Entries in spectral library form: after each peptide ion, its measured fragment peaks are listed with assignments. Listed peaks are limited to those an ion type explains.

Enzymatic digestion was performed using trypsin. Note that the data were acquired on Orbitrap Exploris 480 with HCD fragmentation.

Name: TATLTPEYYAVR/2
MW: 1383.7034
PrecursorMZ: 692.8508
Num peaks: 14
136.075 11 imm(Y)
145.097 12 a2
173.092 19 b2
175.119 15 y1
256.129 15 b3-18
257.161 8 y2-17
274.140 14 b3
369.213 8 b4-18
449.227 10 y7^2+
671.347 9 y5
897.445 100 y7
998.493 35 y8
1111.579 12 y9
1212.623 10 y10
Confidence in the match: 90%